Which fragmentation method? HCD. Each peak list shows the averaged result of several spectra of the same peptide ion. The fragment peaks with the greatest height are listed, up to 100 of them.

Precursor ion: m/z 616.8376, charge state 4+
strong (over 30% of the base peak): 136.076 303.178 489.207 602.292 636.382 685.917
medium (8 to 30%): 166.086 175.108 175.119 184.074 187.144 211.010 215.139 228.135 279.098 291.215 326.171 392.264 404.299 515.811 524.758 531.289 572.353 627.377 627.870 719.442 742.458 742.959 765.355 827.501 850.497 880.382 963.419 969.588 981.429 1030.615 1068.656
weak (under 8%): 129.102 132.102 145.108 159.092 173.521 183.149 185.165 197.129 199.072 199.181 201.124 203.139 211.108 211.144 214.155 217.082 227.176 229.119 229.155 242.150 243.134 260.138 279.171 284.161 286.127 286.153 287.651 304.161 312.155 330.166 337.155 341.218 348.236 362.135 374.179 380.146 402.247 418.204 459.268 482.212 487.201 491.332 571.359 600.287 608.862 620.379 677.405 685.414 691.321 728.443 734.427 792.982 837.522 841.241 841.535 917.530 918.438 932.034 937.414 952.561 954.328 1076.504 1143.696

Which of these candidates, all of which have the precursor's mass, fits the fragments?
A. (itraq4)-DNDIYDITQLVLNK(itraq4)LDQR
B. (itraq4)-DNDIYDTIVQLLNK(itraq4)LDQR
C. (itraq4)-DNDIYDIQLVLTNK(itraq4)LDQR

Answer: B ((itraq4)-DNDIYDTIVQLLNK(itraq4)LDQR). Matched ions (b and y): 19 for A, 24 for B and 16 for C.

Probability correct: 99%
Identified fragments: imm Y (136.08) | tag ion (145.11) | y1 (175.12) | internal TI-CO (187.14) | internal TI-H2O (197.13) | internal DT-H2O (199.07) | internal LL-CO (199.18) | internal DI-CO (201.12) | internal QL-CO (214.16) | internal TI (215.14) | internal DT (217.08) | internal LL (227.18) | internal VQ (228.14) | internal DI (229.12) | internal QL (242.15) | b1 (260.14) | internal YD (279.10) | y2-NH3 (286.15) | y2 (303.18) | internal DTI-H2O (312.16) | internal DTI (330.17) | internal IVQ (341.22) | internal YDT-H2O (362.14) | b2 (374.18) | internal YDT (380.15) | y5(2+) (402.25) | y3 (418.20) | y6(2+) (459.27) | b3 (489.21) | y7(2+) (515.81) | y4 (531.29) | y8(2+) (572.35) | b4 (602.29) | y9-H2O(2+) (627.38) | y9-NH3(2+) (627.87) | y9(2+) (636.38) | y10-NH3(2+) (677.41) | y10(2+) (685.92) | y11(2+) (742.46) | y11(2+) iso1 (742.96) | b5 (765.36) | y12(2+) (792.98) | y13(2+) (850.50) | b6 (880.38) | y6 (917.53) | y14(2+) (932.03) | b7-H2O (963.42) | b7 (981.43) | y7 (1030.62) | b8-H2O (1076.50) | y8 (1143.70)